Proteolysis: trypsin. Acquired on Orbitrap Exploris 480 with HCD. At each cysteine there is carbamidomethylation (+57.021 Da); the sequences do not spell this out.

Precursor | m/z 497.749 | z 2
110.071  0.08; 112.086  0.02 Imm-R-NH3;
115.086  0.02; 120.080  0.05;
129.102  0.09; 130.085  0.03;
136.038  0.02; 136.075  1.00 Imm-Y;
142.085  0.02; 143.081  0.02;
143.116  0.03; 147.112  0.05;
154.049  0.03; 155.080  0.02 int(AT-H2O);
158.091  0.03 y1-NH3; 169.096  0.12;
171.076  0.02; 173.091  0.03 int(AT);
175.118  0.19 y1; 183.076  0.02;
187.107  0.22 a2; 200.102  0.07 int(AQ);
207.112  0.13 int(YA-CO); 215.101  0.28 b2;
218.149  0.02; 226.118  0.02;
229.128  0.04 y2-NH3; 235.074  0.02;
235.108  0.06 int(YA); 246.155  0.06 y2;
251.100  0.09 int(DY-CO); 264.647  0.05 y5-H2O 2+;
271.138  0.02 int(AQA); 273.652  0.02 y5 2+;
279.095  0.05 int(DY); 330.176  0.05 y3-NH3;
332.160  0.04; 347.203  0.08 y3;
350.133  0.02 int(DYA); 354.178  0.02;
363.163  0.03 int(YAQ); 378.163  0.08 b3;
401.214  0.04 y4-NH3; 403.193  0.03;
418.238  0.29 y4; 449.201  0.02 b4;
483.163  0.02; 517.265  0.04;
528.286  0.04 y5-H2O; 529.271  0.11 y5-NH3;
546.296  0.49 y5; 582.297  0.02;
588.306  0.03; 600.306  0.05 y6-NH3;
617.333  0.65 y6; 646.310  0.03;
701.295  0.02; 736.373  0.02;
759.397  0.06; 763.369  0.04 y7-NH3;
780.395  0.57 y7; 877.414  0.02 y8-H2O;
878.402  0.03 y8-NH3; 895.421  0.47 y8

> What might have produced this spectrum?
* VDYAQATAR	very high

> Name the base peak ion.
The peak at m/z 136.075 belongs to Imm-Y, i.e. the immonium ion of tyrosine.